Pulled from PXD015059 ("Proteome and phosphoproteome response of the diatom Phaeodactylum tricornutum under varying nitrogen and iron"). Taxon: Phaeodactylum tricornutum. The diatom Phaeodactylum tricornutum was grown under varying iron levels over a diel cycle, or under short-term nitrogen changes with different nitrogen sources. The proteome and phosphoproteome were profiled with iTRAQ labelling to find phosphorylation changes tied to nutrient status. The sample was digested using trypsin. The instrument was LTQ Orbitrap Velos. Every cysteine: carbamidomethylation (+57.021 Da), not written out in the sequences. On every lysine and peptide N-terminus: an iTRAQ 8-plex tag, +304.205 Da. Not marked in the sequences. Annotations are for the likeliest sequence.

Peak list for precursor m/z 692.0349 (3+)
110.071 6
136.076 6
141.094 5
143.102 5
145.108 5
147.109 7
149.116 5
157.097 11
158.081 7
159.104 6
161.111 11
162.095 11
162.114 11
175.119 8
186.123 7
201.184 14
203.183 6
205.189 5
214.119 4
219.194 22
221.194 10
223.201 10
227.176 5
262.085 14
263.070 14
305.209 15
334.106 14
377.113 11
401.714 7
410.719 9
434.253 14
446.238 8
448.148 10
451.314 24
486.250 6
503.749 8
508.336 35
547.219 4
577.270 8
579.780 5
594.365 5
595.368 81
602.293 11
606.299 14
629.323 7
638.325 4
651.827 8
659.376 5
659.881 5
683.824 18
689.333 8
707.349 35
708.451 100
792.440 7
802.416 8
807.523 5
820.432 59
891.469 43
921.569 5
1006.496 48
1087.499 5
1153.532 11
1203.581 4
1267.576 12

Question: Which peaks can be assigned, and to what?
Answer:
mz,ion
186.123,internal NV-CO
214.119,internal NV
262.085,internal M[+15.9949]N
263.070,internal DM[+15.9949]
305.209,tag ion
334.106,internal ADM[+15.9949]
377.113,internal DM[+15.9949]N
434.253,b1
448.148,internal ADM[+15.9949]N
451.314,y1
508.336,y2
595.368,y3
606.299,b3
689.333,b4-H2O
707.349,b4
708.451,y4
792.440,a5
802.416,b5-H2O
807.523,y5
820.432,b5
891.469,b6
921.569,y6
1006.496,b7
1153.532,b8
1203.581,b9-CH4SO
1267.576,b9

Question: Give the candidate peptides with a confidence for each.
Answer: EGDTIADM[+15.9949]NVLSGK
ID confidence: 99%